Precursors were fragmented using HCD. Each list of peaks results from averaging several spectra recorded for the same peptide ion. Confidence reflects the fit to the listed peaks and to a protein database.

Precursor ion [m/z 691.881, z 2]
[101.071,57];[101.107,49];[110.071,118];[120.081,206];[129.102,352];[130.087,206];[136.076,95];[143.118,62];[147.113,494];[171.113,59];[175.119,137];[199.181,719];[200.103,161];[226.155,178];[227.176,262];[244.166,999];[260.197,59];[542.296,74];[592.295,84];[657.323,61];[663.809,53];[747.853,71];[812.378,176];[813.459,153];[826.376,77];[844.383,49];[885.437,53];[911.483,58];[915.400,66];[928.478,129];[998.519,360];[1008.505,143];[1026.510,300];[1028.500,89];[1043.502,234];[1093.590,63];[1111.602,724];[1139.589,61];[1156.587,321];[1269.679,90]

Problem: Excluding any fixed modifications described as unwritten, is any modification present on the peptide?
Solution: Yes. Modification entry: a sodium ion in place of a proton on D4.

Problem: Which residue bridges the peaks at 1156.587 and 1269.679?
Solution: The step is 113.092; leucine or isoleucine (L/I) has residue mass 113.084 and matches it.

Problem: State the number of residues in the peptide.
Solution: 12 residues.

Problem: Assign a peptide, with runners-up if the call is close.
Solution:
* LLIDDLSFSIPK, carrying a sodium ion in place of a proton (+21.982 Da) at an undetermined site: 98%

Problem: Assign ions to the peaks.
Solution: 101.107: immonium K, 120.081: immonium F, 129.102: y_1-18, 130.087: y_1-17, 147.113: y_1, 199.181: a_2, 226.155: y_2-18, 227.176: b_2, 244.166: y_2, 592.295: b_5, 998.519: a_9, 1008.505: b_9-18, 1026.510: b_9, 1043.502: y_9, 1111.602: a_10, 1139.589: b_10, 1156.587: y_10, 1269.679: y_11

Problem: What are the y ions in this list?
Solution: y1, y2, y9, y10 and y11.

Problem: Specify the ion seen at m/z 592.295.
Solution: The peak at m/z 592.295 is the ion b_5, which here means the first 5 residues (LLIDD), charge 1+.